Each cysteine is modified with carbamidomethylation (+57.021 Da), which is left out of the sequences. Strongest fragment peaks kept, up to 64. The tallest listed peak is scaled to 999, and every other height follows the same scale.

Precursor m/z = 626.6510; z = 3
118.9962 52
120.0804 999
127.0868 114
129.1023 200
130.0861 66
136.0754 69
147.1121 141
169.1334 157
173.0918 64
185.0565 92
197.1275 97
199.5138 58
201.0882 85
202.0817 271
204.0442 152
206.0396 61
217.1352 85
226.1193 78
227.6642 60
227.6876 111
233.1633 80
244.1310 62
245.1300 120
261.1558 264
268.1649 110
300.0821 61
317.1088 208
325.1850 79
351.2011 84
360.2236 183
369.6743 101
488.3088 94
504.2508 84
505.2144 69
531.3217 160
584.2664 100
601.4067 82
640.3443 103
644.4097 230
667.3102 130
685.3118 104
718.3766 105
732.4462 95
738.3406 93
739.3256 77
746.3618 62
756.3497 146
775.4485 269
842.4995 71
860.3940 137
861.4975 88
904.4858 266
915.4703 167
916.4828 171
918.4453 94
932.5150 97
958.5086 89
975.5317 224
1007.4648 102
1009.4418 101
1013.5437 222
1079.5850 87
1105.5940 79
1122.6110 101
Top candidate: SNDPVATAFAEMLK(carb)VNK
Confidence: 90%
Modified residues: carbamylation on K14
Elemental formula: C81H132N22O27S
Theoretical neutral mass: 1876.9353 Da
Error: -2.2 ppm
Matched intensity: 62%
Bond coverage: 13 of 16
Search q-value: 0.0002
Source protein: Tropomodulin-3 (TMOD3, Q9NYL9)
Protein positions: 239-255
Organism: Homo sapiens
Ion assignments:
ion	m/z
y1	147.1121
y2	261.1558
y3	360.2236
y4	531.3217
y5	644.4097
y6	775.4485
y7	904.4858
y8	975.5317
y9	1122.6110
b2	202.0817
b3	317.1088
b6	584.2664
b7	685.3118
b8	756.3497
y1-H2O	129.1023
y1-NH3	130.0861
y2-NH3	244.1310
y8-NH3	958.5086
b2-NH3	185.0565
b3-NH3	300.0821
b7-H2O	667.3102
b8-H2O	738.3406
b8-NH3	739.3256
PV-CO internal	169.1334
AT internal	173.0918
PV internal	197.1275
AE internal	201.0882
ML-CO internal	217.1352
ML internal	245.1300
PVA internal	268.1649
F immonium	120.0804

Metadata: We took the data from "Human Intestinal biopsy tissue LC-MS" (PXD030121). The sample under study is from Homo sapiens. Sample details: material: colon biopsy tissue; clinical group: severe ulcerative colitis; treatment: none (no infliximab history). Protein cleavage by trypsin. Instrument: Orbitrap Exploris 480; fragmentation: HCD.